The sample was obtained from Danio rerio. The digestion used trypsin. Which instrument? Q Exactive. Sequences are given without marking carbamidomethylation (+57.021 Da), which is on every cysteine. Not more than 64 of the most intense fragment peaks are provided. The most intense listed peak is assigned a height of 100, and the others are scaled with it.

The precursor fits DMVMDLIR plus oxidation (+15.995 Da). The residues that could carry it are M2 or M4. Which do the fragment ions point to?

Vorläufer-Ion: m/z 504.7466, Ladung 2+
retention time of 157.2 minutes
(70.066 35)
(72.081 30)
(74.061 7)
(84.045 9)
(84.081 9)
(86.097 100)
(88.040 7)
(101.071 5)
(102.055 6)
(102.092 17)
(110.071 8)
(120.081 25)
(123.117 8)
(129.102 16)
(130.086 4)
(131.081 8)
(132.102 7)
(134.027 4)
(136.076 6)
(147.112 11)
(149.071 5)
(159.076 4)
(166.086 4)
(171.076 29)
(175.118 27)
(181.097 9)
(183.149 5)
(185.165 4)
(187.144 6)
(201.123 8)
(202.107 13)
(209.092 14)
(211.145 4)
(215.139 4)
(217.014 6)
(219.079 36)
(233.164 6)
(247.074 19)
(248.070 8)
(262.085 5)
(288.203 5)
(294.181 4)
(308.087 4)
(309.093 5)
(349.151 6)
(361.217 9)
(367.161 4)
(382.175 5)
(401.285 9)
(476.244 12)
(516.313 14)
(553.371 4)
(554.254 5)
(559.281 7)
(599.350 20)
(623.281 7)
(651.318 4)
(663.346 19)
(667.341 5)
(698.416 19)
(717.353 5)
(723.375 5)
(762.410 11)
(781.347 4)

The modification is assigned to M4: DMVM[Oxidation]DLIR. A modification at M4 accounts for b2 at 247.074, y5 at 663.346 and y6 at 762.410, whereas one at M2 does not.

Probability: 0.99
Fragment matches: 72.08 immonium V; 86.10 immonium L/I; 88.04 a1; 175.12 y1; 219.08 a2; 247.07 b2; 288.20 y2; 401.29 y3; 516.31 y4; 599.35 y5-CH4SO; 663.35 y5; 698.42 y6-CH4SO; 762.41 y6